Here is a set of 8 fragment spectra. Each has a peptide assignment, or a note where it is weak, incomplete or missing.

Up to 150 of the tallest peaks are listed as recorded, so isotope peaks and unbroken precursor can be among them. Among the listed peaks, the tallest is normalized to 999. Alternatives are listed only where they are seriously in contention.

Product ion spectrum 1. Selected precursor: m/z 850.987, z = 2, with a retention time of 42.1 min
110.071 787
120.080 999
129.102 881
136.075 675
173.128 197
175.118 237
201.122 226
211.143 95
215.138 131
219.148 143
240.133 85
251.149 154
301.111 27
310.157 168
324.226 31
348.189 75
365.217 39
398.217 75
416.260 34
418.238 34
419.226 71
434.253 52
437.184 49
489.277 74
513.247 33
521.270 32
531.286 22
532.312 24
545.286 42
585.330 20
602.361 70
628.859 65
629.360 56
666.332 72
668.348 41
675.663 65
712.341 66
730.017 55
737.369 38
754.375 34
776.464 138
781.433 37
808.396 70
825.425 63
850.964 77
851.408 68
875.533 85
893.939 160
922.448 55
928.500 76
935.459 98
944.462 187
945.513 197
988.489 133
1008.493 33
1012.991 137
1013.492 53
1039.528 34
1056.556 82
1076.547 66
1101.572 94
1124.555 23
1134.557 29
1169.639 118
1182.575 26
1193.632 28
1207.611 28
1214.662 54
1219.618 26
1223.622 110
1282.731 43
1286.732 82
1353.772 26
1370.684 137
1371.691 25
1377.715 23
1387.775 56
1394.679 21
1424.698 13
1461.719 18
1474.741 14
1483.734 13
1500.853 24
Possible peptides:
#1 TVLTGK[Biotin]VGGLLAFAK (40%)
Explained peaks:
120.080,immonium F
129.102,y1-H2O
173.128,a2
201.122,b2
348.189,y3-NH3
365.217,y3
419.226,y4-NH3
513.247,int TGK[Biotin]
532.312,y5-NH3
776.464,y8
875.533,y9
1286.732,y11
1387.775,y12
1500.853,y13

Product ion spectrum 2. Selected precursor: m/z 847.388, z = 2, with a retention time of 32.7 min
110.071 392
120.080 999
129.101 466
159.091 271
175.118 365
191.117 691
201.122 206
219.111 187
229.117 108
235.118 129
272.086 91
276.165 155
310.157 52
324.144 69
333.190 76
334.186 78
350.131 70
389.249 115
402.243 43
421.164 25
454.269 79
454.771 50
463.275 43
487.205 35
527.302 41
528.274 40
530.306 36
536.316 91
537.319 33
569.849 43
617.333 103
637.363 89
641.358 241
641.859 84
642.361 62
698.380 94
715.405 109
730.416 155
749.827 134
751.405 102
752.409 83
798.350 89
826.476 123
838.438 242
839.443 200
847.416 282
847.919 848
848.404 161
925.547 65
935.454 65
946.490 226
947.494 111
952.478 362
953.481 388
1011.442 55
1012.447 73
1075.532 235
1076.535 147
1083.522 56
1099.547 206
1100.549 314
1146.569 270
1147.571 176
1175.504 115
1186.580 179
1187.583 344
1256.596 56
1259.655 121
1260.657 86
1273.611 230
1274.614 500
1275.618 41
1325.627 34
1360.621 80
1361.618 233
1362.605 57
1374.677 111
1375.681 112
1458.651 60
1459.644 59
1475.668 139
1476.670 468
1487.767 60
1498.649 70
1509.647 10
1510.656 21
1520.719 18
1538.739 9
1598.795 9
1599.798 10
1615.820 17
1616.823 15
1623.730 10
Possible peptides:
#1 AFN[Deamidated]SSSFNSNTFLTR (90%)
Explained peaks:
120.080,immonium F
175.118,y1
191.117,a2
219.111,b2
276.165,y2
350.131,int FN[Deamidated]S
389.249,y3
536.316,y4
537.319,y4 13C
637.363,y5
751.405,y6
752.409,y6 13C
838.438,y7
839.443,y7 13C
935.454,y8-NH3
952.478,y8
953.481,y8 13C
1099.547,y9
1186.580,y10
1273.611,y11
1458.651,y13-NH3
1459.644,y13-NH3 13C
1475.668,y13

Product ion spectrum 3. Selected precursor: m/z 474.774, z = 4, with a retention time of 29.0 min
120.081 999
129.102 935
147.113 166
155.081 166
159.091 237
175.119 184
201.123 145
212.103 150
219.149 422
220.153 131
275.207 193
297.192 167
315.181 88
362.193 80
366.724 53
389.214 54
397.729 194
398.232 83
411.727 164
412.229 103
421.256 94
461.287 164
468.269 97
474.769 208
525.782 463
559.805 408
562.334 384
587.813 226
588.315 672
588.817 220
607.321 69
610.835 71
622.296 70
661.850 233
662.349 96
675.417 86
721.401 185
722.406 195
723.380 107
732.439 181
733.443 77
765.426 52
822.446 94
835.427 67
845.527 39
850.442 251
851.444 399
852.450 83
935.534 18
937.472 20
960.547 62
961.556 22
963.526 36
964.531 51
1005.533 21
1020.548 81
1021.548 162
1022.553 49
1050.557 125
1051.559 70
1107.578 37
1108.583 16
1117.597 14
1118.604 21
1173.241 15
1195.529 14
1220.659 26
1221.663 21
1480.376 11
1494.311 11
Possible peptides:
#1 SKLHEQVLDLGLTWKK at M+1 (98%)
Explained peaks:
129.102,y1-H2O
147.113,y1
159.091,immonium W
275.207,y2
362.193,b6^2
366.724,y6^2
411.727,b7^2
412.229,b7^2 13C
461.287,y3
468.269,b8^2
525.782,b9^2
562.334,y4
610.835,b11^2
675.417,y5
723.380,b6
732.439,y6
733.443,y6 13C
822.446,b7
845.527,y7
935.534,b8
960.547,y8
961.556,y8 13C
1050.557,b9
1051.559,b9 13C
1220.659,b11
1221.663,b11 13C

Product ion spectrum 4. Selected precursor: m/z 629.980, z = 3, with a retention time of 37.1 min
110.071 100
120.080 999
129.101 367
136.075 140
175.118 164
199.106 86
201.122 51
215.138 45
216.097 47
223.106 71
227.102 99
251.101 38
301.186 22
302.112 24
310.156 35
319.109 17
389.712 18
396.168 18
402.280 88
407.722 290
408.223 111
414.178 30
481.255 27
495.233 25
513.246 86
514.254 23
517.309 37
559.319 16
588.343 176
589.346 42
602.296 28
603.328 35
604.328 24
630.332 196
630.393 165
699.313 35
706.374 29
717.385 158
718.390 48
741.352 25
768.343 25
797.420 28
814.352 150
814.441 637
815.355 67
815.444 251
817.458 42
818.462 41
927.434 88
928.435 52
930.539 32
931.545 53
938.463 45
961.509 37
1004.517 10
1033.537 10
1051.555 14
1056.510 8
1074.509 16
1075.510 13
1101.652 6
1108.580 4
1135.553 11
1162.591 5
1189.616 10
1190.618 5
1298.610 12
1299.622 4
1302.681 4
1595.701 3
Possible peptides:
#1 MN[Ammonia-loss]GKVWDLFPEADKVR (70%)
Explained peaks:
120.080,immonium F
175.118,y1
199.106,int PE-CO
227.102,int PE
302.112,int WD
396.168,b4-H2O
402.280,y3
407.722,y7^2
408.223,y7^2 13C
414.178,b4
481.255,y8^2
495.233,b5-H2O
513.246,b5
514.254,b5 13C
517.309,y4
588.343,y5
589.346,y5 13C
717.385,y6
718.390,y6 13C
814.352,b7
814.441,y7
815.355,b7 13C
815.444,y7 13C
927.434,b8
928.435,b8 13C
961.509,y8
1074.509,b9
1075.510,b9 13C
1189.616,y10
1190.618,y10 13C

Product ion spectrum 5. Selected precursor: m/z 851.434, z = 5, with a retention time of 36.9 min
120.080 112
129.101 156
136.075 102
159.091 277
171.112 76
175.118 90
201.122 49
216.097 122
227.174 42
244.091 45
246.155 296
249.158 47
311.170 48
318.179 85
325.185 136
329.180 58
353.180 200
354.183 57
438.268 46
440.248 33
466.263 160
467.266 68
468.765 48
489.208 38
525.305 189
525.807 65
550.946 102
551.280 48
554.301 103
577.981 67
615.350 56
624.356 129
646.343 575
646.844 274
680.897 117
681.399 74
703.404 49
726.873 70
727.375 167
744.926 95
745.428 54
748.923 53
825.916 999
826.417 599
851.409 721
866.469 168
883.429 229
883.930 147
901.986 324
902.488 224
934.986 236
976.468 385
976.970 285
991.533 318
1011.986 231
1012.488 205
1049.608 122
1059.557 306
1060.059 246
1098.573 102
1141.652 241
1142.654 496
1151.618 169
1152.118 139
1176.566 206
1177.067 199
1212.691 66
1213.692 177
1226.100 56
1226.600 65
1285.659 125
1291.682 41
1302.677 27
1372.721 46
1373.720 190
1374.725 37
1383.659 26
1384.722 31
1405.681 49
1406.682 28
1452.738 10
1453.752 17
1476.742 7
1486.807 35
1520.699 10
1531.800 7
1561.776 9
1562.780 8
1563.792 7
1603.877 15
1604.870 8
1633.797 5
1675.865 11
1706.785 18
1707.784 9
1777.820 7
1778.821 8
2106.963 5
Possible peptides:
#1 KPGRLPDTALPTLQN[Deamidated]GAAVTDLAWDPFDPHRLAVAGEDAR (85%)
Explained peaks:
120.080,immonium F
159.091,immonium W
171.112,int AV
175.118,y1
201.122,int VT
216.097,int QN[Deamidated]-CO
244.091,int QN[Deamidated]
246.155,y2
440.248,int PTLQ
468.765,b9^2
525.305,b10^2
525.807,b10^2 13C
550.946,y15^3
551.280,y15^3 13C
554.301,b16^3
577.981,b17^3
615.350,b12-H2O^2
624.356,b12^2
646.343,y12^2
646.844,y12^2 13C
680.897,b13^2
681.399,b13^2 13C
744.926,b14^2
745.428,b14^2 13C
825.916,y15^2
826.417,y15^2 13C
866.469,b17^2
883.429,y16^2
883.930,y16^2 13C
901.986,b18^2
902.488,b18^2 13C
976.468,y17^2
976.970,y17^2 13C
1011.986,y18^2
1012.488,y18^2 13C
1049.608,b10
1059.557,b21^2
1060.059,b21^2 13C
1151.618,b23^2
1152.118,b23^2 13C
1176.566,y21^2
1177.067,y21^2 13C
1226.100,y22^2
1226.600,y22^2 13C
1291.682,y12
1603.877,b15
1604.870,b15 13C
1633.797,y15-NH3

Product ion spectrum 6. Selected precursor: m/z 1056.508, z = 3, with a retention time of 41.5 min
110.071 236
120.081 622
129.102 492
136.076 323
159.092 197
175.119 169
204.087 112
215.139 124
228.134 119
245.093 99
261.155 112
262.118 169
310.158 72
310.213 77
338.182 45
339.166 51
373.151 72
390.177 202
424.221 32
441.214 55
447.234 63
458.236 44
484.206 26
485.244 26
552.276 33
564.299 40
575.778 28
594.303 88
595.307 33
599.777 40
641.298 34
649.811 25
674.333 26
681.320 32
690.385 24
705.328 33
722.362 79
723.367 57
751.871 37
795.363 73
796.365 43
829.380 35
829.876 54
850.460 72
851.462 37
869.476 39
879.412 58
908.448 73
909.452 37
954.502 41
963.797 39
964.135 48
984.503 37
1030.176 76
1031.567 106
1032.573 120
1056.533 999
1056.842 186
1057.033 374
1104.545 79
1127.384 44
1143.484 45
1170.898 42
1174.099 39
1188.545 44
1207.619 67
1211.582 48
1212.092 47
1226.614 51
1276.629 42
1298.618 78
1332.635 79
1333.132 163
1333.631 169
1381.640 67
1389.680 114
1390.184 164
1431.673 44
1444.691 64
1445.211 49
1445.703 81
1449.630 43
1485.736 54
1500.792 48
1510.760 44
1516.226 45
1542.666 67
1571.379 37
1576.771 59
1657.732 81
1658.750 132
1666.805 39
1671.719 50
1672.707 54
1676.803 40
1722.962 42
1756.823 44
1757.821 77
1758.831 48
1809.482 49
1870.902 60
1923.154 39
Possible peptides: unassigned

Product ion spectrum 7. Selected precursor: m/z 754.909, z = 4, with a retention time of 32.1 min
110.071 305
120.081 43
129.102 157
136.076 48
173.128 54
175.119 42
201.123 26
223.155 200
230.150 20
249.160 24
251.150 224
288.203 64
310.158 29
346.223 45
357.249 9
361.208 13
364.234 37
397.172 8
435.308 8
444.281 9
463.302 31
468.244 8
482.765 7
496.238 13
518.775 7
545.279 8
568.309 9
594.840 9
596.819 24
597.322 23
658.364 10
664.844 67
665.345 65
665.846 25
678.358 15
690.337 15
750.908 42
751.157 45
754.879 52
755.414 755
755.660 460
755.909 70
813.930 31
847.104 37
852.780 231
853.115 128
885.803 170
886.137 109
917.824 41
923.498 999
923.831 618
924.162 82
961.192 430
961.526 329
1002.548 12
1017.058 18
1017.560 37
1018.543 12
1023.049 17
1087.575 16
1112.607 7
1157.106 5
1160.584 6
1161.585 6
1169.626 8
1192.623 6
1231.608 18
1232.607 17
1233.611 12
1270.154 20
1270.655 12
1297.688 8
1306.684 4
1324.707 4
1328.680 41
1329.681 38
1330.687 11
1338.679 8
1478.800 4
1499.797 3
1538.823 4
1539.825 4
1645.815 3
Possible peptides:
#1 GVLESVKHNLDVVSPIPANKDLSEADLR at M+1 (60%)
Explained peaks:
110.071,immonium H
129.102,a2
175.119,y1
288.203,y2
468.244,b5-H2O
482.765,b9^2
596.819,b11^2
597.322,b11^2 13C
664.844,y12^2
665.345,y12^2 13C
665.846,y12^2 13C2
690.337,y6
1160.584,y10
1161.585,y10 13C
1192.623,b11
1328.680,y12
1329.681,y12 13C
1330.687,y12 13C2
1538.823,y14
1539.825,y14 13C

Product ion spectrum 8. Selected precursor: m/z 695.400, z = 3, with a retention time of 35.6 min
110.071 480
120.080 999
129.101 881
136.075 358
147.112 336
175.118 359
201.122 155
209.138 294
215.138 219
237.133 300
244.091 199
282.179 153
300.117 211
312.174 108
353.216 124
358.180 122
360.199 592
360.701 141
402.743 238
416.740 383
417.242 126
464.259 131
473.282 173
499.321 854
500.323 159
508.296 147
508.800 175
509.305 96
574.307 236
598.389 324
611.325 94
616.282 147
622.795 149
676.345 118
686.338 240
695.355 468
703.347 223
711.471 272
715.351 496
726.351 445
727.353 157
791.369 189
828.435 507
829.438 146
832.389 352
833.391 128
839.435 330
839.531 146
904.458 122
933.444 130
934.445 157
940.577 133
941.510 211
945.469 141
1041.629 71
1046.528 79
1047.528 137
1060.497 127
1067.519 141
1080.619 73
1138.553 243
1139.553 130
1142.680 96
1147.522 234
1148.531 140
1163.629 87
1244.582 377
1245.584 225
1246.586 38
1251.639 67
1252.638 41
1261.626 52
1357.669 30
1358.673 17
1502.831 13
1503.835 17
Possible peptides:
#1 KNC[Carbamidomethyl]VNVLITTTQLVPALAK at M+1 (99%)
Explained peaks:
129.101,y1-H2O
147.112,y1
201.122,y2-NH3
282.179,int PAL
353.216,int PALA
358.180,b6^2
499.321,y5
500.323,y5 13C
598.389,y6
616.282,b5
711.471,y7
715.351,b6
828.435,b7
829.438,b7 13C
839.531,y8
940.577,y9
941.510,b8
1041.629,y10
1142.680,y11

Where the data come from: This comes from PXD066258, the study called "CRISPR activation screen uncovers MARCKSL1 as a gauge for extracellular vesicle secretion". Biological source: Homo sapiens. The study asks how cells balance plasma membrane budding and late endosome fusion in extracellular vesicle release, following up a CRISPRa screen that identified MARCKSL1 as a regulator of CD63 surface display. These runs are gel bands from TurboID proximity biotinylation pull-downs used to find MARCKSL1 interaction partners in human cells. The peptides result from digestion with trypsin. The fragments were produced by HCD.